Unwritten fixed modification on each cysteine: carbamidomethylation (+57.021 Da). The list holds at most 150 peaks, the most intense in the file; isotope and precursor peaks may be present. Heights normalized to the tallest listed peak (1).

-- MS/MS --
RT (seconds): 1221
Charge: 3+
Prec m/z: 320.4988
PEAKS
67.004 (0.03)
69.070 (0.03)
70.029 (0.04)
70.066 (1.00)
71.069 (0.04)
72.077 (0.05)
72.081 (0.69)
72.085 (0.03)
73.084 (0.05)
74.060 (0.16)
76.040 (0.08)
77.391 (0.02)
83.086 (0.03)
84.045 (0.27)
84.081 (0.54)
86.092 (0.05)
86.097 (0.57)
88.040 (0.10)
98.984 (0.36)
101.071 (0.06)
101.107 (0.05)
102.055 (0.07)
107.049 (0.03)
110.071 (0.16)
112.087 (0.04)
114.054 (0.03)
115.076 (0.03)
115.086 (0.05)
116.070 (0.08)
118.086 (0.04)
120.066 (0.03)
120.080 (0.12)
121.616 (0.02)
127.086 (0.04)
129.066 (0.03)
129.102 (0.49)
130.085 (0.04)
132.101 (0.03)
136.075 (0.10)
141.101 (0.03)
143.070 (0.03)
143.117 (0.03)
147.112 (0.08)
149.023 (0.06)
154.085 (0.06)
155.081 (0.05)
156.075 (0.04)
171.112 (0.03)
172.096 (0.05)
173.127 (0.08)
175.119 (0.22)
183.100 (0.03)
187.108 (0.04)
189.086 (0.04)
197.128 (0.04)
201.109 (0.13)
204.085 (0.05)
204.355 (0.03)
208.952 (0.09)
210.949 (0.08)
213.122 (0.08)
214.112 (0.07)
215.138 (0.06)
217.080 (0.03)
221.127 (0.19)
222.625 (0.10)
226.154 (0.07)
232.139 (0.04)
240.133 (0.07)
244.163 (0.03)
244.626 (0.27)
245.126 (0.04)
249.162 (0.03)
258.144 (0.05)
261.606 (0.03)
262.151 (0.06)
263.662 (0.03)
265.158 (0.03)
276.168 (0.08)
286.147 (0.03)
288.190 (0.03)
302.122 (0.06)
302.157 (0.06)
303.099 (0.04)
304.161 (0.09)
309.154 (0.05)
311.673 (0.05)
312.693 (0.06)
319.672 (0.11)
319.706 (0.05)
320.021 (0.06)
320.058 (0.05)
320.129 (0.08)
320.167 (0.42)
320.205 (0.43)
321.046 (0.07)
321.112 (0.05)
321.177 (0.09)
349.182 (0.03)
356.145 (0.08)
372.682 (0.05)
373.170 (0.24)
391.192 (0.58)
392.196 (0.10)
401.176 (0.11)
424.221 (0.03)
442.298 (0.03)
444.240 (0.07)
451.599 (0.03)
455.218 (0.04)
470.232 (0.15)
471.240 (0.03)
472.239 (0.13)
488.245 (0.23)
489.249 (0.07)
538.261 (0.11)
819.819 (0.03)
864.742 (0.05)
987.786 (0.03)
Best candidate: KEDVPSER
Confidence: 0.99
Mods: none
Formula: C39H66N12O16
Calculated monoisotopic mass: 958.4720 Da
Share of listed intensity explained: 43%
Precursor neutral mass: 958.475 Da
Order not shown by the fragments: K1-E2
Peaks accounted for:
* 70.066 = imm P
* 71.069 = imm P M+1
* 72.081 = imm V
* 73.084 = imm V M+1
* 84.045 = imm E-H2O
* 84.081 = imm K-NH3
* 88.040 = imm D
* 101.107 = a1+
* 102.055 = imm E
* 112.087 = imm R-NH3
* 175.119 = y1+
* 240.133 = b2-H2O+
* 244.626 = y4++
* 245.126 = y4++ M+1
* 258.144 = b2+
* 286.147 = y2-H2O+
* 304.161 = y2+
* 356.145 = b3-NH3+
* 373.170 = b3+
* 391.192 = y3+
* 392.196 = y3+ M+1
* 444.240 = a4+
* 470.232 = y4-H2O+
* 471.240 = y4-H2O+ M+1
* 472.239 = b4+
* 488.245 = y4+
* 489.249 = y4+ M+1

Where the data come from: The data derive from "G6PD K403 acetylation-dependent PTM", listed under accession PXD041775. Source organism: Homo sapiens. Recorded for this sample: strain: HEK293T; material: immunoprecipitated Flag-tagged G6PD (gel band); extract: anti-Flag immunoprecipitation, in-gel tryptic digest. The proteins had been digested by trypsin. Instrument = Q Exactive; fragmentation = HCD.